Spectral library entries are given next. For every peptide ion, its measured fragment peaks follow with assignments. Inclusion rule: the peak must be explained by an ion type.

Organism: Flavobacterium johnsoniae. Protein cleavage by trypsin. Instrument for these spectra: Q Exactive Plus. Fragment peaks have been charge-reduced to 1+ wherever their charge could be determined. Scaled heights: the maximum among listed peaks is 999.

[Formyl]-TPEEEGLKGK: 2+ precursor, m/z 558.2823
84.081, 264 [immonium K-NH3]
86.097, 201 [immonium L/I]
129.102, 286 [y1-H2O]
130.086, 102 [y1-NH3]
147.113, 239 [y1]
199.108, 180 [a2]
204.135, 203 [y2]
209.092, 122 [b2-H2O]
227.102, 405 [b2]
332.229, 156 [y3]
356.149, 212 [b3]
485.188, 76 [b4]
502.335, 157 [y5]
631.379, 302 [y6]
742.415, 72 [y7-H2O]
760.417, 246 [y7]
889.460, 337 [y8]
968.508, 129 [y9-H2O]
986.514, 999 [y9]
Match confidence: high, 85%

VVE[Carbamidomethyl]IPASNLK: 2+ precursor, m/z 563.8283
84.081, 48 [immonium K-NH3]
86.097, 172 [immonium L/I]
129.102, 64 [y1-H2O]
147.113, 34 [y1]
159.076, 475 [internal AS]
171.149, 354 [a2]
199.144, 100 [b2]
286.139, 99 [internal VE[Carbamidomethyl]]
370.171, 33 [internal PASN]
385.207, 461 [b3]
399.222, 27 [internal VE[Carbamidomethyl]I]
461.271, 54 [y4]
483.256, 39 [internal PASNL]
514.292, 25 [y9²⁺]
612.337, 47 [y6-NH3]
629.361, 999 [y6]
742.444, 249 [y7]
910.494, 24 [y8-H2O]
928.504, 250 [y8]
Match confidence: high, 90%